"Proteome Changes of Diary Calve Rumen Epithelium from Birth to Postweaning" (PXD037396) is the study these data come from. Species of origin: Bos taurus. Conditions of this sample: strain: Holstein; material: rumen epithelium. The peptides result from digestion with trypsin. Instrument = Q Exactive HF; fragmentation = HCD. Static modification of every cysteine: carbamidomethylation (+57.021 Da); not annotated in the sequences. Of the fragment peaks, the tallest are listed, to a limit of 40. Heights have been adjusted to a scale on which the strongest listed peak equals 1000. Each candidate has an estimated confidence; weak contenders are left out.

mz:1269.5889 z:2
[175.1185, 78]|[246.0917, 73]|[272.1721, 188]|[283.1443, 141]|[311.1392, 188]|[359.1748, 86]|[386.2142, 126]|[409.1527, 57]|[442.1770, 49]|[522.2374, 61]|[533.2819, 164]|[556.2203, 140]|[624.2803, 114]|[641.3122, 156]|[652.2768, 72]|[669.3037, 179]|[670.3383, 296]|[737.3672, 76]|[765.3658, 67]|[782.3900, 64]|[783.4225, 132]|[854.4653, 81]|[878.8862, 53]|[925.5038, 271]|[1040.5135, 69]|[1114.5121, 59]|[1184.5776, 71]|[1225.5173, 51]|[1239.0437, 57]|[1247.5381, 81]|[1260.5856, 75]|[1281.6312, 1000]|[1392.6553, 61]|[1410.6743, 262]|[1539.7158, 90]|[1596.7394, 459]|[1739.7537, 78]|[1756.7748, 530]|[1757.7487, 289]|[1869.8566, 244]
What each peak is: {"y(1) +R": 175.1185, "y(2) +P": 272.1721, "y(3) +N": 386.2142, "y(4) +F": 533.2819, "y(5) +H": 670.3383, "y(6) +L": 783.4225, "y(7) +A": 854.4653, "y(8) +A": 925.5038, "y(9) +D": 1040.5135, "y(11) +GS": 1184.5776, "y(12) +P": 1281.6312, "y(12)^2+": 641.3122, "y(13) +E": 1410.6743, "y(14) +E": 1539.7158, "y(15) +G": 1596.7394, "y(16) +C": 1756.7748, "y(16)^2+": 878.8862, "y(17) +L": 1869.8566, "y(20)^2+ +MNL": 1114.5121, "b(2) +FY": 311.1392, "b(3) +M": 442.1770, "b(4) +N": 556.2203, "b(5) +L": 669.3037, "b(6) +L": 782.3900, "y(13)-H2O": 1392.6553, "y(16)-NH3": 1739.7537, "b(5)-NH3": 652.2768, "b(6)-NH3": 765.3658, "a(2)": 283.1443, "parent-H2O^2+": 1260.5856, "internal MN": 246.0917, "internal MNL": 359.1748, "internal YMN": 409.1527, "internal YMNL": 522.2374}
Proposed peptides:
  FYMNLLCGEEPGSDAALHFNPR (good, 90%)
PTMs: only the fixed ones | Chemical formula: C112H164N30O34S2 | Calculated monoisotopic mass: 2537.1468 Da | Precursor mass error: +6.5 ppm | Explained intensity: 90% | Bonds covered: 19 of 21 | Protein: Galectin (LGALS7B, A0AAA9SYC9) | Position in protein: 96-117 | Residues the ladder does not order: F1-Y2, G12-S13